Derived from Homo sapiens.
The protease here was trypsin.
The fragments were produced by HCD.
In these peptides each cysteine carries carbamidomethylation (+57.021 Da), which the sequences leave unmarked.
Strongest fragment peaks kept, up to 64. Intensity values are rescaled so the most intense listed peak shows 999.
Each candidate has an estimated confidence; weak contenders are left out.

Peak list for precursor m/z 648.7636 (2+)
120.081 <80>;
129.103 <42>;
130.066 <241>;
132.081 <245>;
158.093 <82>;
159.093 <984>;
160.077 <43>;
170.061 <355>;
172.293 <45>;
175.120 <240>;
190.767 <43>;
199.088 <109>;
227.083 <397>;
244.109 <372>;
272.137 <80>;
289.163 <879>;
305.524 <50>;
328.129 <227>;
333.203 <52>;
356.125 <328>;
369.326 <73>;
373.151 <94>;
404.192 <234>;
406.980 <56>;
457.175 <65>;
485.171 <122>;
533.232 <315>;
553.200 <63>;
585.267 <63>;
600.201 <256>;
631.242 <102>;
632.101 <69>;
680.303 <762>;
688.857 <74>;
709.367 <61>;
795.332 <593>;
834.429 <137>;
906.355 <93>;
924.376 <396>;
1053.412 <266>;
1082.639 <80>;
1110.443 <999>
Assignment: WGEEDFEDNR (0.99)
Molecular formula: C55H73N15O22
Monoisotopic mass: 1295.5055 Da
Precursor error: +5.5 ppm
Intensity explained: 66%
Neutral mass: 1295.513 Da
Order not fixed by the main ion series: none
Peak labels:
120.08 Imm-F
158.09 y1-NH3
159.09 Imm-W
175.12 y1
244.11 b2
272.14 y2-NH3
289.16 y2
373.15 b3
404.19 y3
533.23 y4
680.30 y5
795.33 y6
906.36 y7-H2O
924.38 y7
1053.41 y8
1110.44 y9